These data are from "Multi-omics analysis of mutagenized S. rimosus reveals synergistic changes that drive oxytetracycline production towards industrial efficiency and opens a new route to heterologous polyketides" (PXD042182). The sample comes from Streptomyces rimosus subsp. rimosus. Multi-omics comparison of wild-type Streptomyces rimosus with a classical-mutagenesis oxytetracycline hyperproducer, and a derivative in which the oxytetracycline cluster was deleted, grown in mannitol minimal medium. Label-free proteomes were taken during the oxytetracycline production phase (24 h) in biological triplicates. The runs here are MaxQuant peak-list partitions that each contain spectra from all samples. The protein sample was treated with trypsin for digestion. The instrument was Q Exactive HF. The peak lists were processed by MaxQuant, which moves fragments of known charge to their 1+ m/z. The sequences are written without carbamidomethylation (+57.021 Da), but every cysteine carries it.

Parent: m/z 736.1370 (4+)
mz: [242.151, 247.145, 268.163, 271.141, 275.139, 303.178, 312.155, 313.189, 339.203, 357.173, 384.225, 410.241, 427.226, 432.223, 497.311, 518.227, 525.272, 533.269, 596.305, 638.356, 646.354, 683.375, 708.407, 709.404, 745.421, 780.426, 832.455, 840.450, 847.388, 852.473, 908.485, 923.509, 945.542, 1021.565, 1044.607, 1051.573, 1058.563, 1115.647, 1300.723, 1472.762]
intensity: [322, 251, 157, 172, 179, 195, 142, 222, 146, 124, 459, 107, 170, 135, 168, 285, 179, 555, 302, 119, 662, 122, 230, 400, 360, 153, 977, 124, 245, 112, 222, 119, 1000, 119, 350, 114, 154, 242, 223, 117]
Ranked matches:
#1 GALAAIADPAGLAADYEAGGAAVISVLTEQR (near certain, 99%)
Modified residues: none
Chemical formula: C128H209N35O44
Theoretical neutral mass: 2940.5193 Da
Intensity explained: 65%
Cleavages seen: 18 of 30
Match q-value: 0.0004
Protein: Indole-3-glycerol phosphate synthase (trpC2, A0ABY3Z8V8)
Position in protein: 63-93
Taxon: Streptomyces rimosus
Precursor neutral mass: 2940.519 Da
Fragment ions: b3 = 242.151 | y2 = 303.178 | b4 = 313.189 | int. PAGL = 339.203 | b5 = 384.225 | int. PAGLA = 410.241 | y3 = 432.223 | b6 = 497.311 | y4 = 533.269 | y5 = 646.354 | b8 = 683.375 | y6 = 745.421 | b9 = 780.426 | y7 = 832.455 | b11 = 908.485 | y8 = 945.542 | b12 = 1021.565 | y9 = 1044.607 | y10 = 1115.647 | y13 = 1300.723